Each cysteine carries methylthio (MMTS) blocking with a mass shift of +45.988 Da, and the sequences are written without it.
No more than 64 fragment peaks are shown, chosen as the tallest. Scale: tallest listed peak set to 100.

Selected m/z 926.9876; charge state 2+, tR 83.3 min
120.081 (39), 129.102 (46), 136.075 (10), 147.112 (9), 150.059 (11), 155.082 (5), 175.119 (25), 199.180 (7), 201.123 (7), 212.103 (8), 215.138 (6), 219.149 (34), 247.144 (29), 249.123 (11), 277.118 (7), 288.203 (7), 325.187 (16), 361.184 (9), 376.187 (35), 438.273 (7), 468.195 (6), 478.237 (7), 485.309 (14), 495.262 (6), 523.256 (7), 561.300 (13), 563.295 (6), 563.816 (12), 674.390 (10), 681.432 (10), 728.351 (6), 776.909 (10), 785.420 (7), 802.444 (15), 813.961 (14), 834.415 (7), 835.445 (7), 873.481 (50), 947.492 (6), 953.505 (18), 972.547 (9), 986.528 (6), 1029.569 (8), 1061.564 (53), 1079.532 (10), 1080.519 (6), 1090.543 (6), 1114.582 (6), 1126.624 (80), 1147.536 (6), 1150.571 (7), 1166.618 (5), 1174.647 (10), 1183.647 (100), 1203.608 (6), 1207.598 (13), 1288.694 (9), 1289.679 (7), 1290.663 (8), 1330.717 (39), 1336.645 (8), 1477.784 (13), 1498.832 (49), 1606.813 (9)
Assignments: 175.119: y1 +R; 361.184: y3 +AD; 561.300: y5 +SI; 674.390: y6 +L; 802.444: y7 +Q; 873.481: y8 +A; 972.547: y9 +V; 1029.569: y10 +G; 1126.624: y11 +P; 563.816: y11 2+; 1183.647: y12 +G; 1330.717: y13 +F; 1477.784: y14 +F; 1606.813: y15 +E; 247.144: b2 +FV; 376.187: b3 +E; 523.256: b4 +F; 785.420: y7-NH3; 1166.618: y12-NH3; 219.149: a2; 495.262: a4; 155.082: internal GP; 201.123: internal LS; 212.103: internal GPG; 249.123: internal EF-CO; 277.118: internal EF; 325.187: internal PGVA; 120.081: imm. F
ID: FVEFFGPGVAQLSIADR (99%)
Mods: none; Precursor mass error: +4.7 ppm; Explained intensity: 59%

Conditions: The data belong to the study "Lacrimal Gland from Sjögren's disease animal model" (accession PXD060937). Origin (species): Mus musculus. Sample details: material: lacrimal gland; strain: NOR/LtJ (NOD-derived); health: Sjögren's disease model (dry eye); time: 38 weeks of age; extract: urea lysate, S-Trap tryptic digest. Protease for the digest: trypsin. Spectra from Orbitrap Fusion ETD, fragmentation method HCD.